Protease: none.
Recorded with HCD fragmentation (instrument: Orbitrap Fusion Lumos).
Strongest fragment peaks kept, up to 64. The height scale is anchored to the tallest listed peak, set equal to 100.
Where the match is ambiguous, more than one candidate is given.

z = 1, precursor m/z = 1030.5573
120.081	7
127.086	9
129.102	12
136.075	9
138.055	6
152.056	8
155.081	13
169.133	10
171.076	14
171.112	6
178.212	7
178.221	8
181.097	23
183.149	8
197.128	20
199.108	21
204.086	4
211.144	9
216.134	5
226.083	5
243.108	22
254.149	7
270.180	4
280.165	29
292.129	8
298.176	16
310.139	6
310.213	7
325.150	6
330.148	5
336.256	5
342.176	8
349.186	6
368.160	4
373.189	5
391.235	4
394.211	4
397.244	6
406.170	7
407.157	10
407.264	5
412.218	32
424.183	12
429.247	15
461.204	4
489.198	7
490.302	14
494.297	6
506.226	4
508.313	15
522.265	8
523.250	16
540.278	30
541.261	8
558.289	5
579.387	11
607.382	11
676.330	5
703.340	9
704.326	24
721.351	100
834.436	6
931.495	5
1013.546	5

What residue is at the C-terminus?
Y, that is, tyrosine.

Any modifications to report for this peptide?
None.

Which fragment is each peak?
310.139: y2
424.183: y3
523.250: y4
721.351: y6
834.436: y7
931.495: y8
197.128: b2
310.213: b3
407.264: b4
508.313: b5
607.382: b6
292.129: y2-H2O
406.170: y3-H2O
506.226: y4-NH3
703.340: y6-H2O
704.326: y6-NH3
490.302: b5-H2O
169.133: a2
579.387: a6
280.165: PTV-H2O internal
298.176: PTV internal
342.176: VNQ internal
412.218: PTVN internal
540.278: PTVNQ internal
136.075: Y immonium

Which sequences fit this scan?
VPIPTVNQY
Estimated probability: 0.99
Lower-ranked matches: -